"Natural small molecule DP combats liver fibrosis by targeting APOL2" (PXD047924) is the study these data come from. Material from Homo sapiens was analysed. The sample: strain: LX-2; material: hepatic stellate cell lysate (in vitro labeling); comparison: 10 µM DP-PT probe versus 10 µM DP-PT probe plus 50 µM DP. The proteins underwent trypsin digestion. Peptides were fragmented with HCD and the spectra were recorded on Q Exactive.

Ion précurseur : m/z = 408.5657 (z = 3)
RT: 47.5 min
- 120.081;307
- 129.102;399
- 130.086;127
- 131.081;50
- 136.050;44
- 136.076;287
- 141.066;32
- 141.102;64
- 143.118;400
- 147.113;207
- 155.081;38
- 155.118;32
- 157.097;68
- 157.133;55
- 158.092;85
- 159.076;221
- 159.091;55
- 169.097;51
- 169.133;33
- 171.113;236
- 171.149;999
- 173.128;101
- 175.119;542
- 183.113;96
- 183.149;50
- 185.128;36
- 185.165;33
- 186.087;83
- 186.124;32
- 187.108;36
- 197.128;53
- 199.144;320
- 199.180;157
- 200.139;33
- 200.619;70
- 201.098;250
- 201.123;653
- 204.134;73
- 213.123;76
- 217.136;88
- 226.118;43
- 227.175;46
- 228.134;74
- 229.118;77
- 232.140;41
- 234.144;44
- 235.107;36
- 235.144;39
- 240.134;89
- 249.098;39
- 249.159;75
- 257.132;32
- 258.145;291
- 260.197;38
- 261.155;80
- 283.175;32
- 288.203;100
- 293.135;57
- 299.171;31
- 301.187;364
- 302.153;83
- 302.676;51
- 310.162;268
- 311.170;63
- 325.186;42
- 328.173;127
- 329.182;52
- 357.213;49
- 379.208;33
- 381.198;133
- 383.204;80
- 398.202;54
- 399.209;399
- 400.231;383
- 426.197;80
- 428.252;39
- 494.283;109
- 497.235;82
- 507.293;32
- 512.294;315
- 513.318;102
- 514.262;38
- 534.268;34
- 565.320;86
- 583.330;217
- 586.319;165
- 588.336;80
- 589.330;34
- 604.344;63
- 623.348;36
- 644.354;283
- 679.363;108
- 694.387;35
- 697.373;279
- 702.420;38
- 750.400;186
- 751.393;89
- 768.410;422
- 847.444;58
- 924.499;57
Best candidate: VVTGVANALAH(+15.99)R
Confidence: probable, 90%
Lower-ranked matches: n/a
PTMs: oxidation on H11; Theoretical neutral mass: 1222.6782 Da; Backbone bonds with an ion: 10 of 11; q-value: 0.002; Source protein: Hemoglobin fetal subunit beta (P02081); Measured neutral mass: 1222.675 Da
Ion assignments:
175.119 y1
328.173 y2
399.209 y3
512.294 y4
583.330 y5
697.373 y6
768.410 y7
924.499 y9
199.144 b2
357.213 b4
158.092 y1-17
310.162 y2-18
381.198 y3-18
494.283 y4-18
623.348 b7-18
694.387 b8-18
171.149 a2
228.134 internal GVA
240.134 internal VTG-18
258.145 internal VTG
299.171 internal NAL
329.182 internal TGVA